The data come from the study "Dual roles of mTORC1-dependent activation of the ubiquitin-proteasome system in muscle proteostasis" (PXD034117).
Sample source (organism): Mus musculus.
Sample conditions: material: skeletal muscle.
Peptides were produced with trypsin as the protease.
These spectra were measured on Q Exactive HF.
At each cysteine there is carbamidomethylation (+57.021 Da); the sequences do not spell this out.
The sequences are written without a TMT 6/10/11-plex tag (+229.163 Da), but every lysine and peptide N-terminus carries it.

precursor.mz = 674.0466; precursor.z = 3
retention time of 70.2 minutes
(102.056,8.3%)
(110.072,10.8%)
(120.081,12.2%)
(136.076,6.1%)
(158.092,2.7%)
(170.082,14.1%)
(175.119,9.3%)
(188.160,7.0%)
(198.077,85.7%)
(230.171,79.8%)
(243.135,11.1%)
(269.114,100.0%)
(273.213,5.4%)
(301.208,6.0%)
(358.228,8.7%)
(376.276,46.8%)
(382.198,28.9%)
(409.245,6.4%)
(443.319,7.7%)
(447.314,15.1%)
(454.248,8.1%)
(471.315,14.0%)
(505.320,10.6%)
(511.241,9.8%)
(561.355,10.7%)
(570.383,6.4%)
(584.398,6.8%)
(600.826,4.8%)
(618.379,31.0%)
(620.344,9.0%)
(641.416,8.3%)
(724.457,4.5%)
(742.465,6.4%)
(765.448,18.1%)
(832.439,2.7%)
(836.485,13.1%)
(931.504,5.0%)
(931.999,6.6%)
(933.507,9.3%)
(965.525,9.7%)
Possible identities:
1. AGLLGTLEEMRDEK	99%
Molecular formula: C81[13C]8H152N20[15N]2O28S
Monoisotopic mass: 2019.1076 Da
Precursor mass error: +5.1 ppm
Explained intensity: 35%
Bond coverage: 10 of 13
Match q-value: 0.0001
Explained peaks: {"102.056": "imm(E)", "230.171": "whole tag", "273.213": "a1", "301.208": "b1", "358.228": "b2", "376.276": "y1", "443.319": "a3", "454.248": "y5^2", "471.315": "b3", "505.320": "y2", "584.398": "b4", "620.344": "y3", "641.416": "b5", "724.457": "b6-18", "742.465": "b6"}